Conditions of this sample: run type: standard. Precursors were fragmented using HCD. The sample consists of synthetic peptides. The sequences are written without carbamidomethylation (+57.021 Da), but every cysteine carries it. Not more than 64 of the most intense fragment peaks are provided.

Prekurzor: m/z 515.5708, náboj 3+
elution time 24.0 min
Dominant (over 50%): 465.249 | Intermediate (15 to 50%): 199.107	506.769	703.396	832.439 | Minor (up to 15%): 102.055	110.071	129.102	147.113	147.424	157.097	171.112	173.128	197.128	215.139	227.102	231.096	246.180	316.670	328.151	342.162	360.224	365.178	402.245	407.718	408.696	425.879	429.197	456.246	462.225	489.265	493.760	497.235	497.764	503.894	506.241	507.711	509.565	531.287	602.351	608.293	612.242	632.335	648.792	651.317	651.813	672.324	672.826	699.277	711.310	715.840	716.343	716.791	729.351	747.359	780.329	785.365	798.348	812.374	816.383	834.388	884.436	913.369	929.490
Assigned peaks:
y3 +NIR 402.25
y4 +E 531.29
y5 +T 632.34
y5++ 316.67
y6 +D 747.36
y7 +S 834.39
b5 612.24
b6 +V 711.31
b7 +S 798.35
b8 +D 913.37
b9++ +T 507.71
y6-H2O 729.35
y6-H2O++ 365.18
y7-H2O 816.38
y7-H2O++ 408.70
y11-H2O++ 648.79
b7-H2O 780.33
parent-H2O+++ 509.57
Imm-E 102.06
Imm-H 110.07
Call: VMHDEVSDTENIR, 0.99
Chemical formula: C62H101N19O25S; Error: -2.0 ppm; Share of listed intensity explained: 24%; Neutral mass: 1543.691 Da; Residues whose order the peaks leave open: V1-E5, N11-R13